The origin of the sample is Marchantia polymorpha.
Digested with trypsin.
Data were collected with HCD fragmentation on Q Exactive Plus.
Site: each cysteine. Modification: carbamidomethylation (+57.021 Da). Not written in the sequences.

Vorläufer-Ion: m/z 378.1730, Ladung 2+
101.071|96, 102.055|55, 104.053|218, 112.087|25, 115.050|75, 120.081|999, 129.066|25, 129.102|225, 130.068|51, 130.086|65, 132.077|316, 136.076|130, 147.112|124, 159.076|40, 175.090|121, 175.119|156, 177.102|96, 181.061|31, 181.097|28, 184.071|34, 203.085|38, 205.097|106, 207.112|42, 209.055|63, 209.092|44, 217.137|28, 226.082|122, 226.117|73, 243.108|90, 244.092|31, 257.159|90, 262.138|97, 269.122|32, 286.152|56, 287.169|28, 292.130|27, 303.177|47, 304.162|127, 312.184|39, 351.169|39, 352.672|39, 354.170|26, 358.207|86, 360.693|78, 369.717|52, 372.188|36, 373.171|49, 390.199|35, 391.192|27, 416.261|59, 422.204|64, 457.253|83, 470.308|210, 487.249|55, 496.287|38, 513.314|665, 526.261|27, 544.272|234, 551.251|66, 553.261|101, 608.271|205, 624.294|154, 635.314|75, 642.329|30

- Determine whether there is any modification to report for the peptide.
  Yes, modified as follows: oxidation on M6.

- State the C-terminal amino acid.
  K = lysine.

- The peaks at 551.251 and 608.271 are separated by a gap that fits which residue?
  The difference is 57.020, which corresponds to glycine (G), residue mass 57.021.

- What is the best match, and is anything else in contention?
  {"FGEAGM(+15.99)K": "very high"}

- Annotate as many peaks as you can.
  imm. F (120.081) | y6-CH4SO (544.272) | y1-H2O (129.102) | imm. M (104.053) | y6 (608.271) | y1 (147.112) | b2 (205.097) | a2 (177.102) | y4-CH4SO (358.207) | y5 (551.251) | y1-NH3 (130.086) | y4 (422.204) | y5-CH4SO (487.249) | imm. E (102.055) | y3 (351.169) | y3-CH4SO (287.169)

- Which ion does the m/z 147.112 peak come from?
  Ion: y1. m/z: 147.112. Corresponds to the last residue (K), charge 1+.

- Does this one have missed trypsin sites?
  Missed sites: 0.

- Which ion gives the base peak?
  m/z 120.081 corresponds to imm. F, i.e. the immonium ion of phenylalanine.